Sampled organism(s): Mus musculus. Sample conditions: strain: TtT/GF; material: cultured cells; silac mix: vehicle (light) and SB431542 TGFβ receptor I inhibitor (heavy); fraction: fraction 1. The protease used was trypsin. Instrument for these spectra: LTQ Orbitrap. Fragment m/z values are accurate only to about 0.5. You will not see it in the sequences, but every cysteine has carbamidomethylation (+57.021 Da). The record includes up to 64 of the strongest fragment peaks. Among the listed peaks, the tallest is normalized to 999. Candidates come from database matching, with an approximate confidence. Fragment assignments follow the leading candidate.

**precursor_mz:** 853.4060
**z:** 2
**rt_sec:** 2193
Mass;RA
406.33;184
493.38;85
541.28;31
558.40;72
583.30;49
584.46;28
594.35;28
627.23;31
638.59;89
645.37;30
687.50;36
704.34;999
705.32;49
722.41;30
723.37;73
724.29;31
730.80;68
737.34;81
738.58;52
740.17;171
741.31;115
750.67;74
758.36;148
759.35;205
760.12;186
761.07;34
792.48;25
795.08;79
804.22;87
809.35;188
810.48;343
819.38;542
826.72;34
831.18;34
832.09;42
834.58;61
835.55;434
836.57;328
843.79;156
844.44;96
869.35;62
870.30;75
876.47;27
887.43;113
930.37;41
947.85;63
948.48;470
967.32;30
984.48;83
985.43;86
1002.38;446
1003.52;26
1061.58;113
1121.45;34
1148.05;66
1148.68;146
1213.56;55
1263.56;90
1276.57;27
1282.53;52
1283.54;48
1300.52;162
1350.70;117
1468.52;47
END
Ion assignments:
406.33: y4
493.38: y5
541.28: b5-NH3
558.40: b5
627.23: b6-H2O
645.37: b6
704.34: y7
705.32: y7+i
740.17: y14²⁺ or b7-H2O
758.36: b7
819.38: y8
844.44: precursor-H2O²⁺
869.35: b8-H2O
870.30: b8-NH3
887.43: b8
930.37: y9-H2O
948.48: y9
984.48: b9-H2O
985.43: b9-NH3
1002.38: b9
1003.52: b9+i
1061.58: y10
1148.68: y11
1213.56: b11
1263.56: y12
1282.53: b12-H2O
1300.52: b12
1350.70: y13
1468.52: b14
Leading candidate: LNQSDSIEDPNSPAGR(+6) (confidence 0.99)
Modifications: a heavy SILAC label on R16; Chemical formula: C62[13C]6H110N22O29; Mass error: -2.1 ppm; Matched intensity: 58%; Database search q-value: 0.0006; Observed mass: 1704.797 Da; Residues whose order the peaks leave open: L1-Q3, P10-N11, P13-A14, G15-R16